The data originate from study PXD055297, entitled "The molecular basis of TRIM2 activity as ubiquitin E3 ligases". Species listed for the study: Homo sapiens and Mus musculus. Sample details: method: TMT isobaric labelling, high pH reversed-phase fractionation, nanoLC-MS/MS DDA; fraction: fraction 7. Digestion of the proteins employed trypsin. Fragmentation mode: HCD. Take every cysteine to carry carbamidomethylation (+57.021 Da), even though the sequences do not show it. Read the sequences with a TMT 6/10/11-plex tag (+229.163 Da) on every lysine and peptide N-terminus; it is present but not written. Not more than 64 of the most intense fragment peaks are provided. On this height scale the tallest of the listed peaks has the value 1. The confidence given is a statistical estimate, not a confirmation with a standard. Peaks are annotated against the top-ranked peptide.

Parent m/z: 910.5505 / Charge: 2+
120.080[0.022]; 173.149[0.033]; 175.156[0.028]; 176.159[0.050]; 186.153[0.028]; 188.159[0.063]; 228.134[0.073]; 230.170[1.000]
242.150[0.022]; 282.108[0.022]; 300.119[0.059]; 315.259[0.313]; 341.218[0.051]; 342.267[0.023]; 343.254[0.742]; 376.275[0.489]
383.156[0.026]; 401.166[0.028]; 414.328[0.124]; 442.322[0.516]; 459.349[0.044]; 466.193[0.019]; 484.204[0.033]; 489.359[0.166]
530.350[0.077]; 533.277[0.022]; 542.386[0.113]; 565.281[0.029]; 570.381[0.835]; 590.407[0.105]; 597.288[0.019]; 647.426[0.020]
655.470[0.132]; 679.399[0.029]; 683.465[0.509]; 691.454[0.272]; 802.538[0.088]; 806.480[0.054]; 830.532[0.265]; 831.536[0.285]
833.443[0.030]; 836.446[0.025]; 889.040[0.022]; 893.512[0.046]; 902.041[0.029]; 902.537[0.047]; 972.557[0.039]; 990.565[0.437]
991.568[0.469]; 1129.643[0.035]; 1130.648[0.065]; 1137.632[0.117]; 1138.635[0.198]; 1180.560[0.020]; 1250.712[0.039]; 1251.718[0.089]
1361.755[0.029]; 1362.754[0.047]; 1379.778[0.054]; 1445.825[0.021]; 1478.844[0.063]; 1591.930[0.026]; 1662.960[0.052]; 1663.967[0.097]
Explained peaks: 376.28 [y1 +K], 489.36 [y2 +L], 590.41 [y3 +T], 691.45 [y4 +T], 806.48 [y5 +D], 893.51 [y6 +S], 990.57 [y7 +P], 1137.63 [y8 +F], 1250.71 [y9 +L], 343.25 [b1 +L], 442.32 [b2 +V], 570.38 [b3 +Q], 683.47 [b4 +L], 830.53 [b5 +F], 1129.64 [b8 +PSD], 972.56 [y7-H2O], 1361.76 [y10-NH3], 315.26 [a1], 414.33 [a2], 542.39 [a3], 655.47 [a4], 802.54 [a5], 902.04 [precursor-NH3++], 228.13 [internal-VQ], 242.15 [internal-QL], 282.11 [internal-PSD-H2O], 300.12 [internal-PSD], 341.22 [internal-VQL], 401.17 [internal-PSDT], 120.08 [immonium F], 230.17 [tag ion], 902.54 [precursor-NH3++ isotope], 991.57 [y7 isotope], 1362.75 [y10-NH3 isotope]
What it could be:
* LVQLFPSDTTLK - 99%
Modified residues: only the fixed ones
Chemical formula: C79[13C]8H144N16[15N]2O23
Calculated mass: 1819.0861 Da
Explained intensity: 82%
Bonds covered: 11 of 11
From protein: Aspartyl/asparaginyl beta-hydroxylase (Asph, Q8BSY0)
Measured neutral mass: 1819.086 Da
Residues whose order the peaks leave open: none